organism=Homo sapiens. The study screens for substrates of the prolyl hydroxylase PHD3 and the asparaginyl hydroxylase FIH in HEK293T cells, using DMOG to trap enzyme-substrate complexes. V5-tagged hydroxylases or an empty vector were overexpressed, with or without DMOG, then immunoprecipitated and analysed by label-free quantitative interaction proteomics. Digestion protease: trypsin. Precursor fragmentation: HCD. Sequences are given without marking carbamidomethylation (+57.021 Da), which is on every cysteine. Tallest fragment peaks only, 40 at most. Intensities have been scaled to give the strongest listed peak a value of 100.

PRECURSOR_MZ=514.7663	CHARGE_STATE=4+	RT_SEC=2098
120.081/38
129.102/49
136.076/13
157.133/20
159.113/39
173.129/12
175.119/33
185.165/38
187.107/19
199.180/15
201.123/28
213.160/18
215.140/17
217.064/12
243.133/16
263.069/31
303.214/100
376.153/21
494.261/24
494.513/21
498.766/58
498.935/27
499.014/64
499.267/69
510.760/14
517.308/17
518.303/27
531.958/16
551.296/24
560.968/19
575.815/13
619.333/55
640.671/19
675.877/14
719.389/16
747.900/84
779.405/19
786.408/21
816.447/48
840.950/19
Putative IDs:
1) M(+15.99)DLSVGSLSDKKFDVDKR | 99%
PTMs: oxidation on M1; Elemental formula: C87H146N24O31S; Theoretical neutral mass: 2055.0307 Da; Protein: Trinucleotide repeat-containing gene 6B protein (TNRC6B, Q9UPQ9); Location: 1083-1100; Species: Homo sapiens; Neutral mass: 2055.036 Da
Annotation: 303.214: y2, 747.900: y13^2, 499.267: precursor-64^4 M+2, 499.014: precursor-64^4 M+1, 498.766: precursor-64^4, 619.333: y10^2, 159.113: SV-28 internal, 120.081: F immonium, 175.119: y1, 263.069: b2, 201.123: LS internal, 518.303: y8^2, 498.935: y13^3, 376.153: b3, 560.968: y15^3, 840.950: y15^2, 187.107: SV internal, 779.405: y6, 517.308: y4, 531.958: y14^3, 719.389: y12^2, 675.877: y11^2, 575.815: y9^2, 173.129: LS-28 internal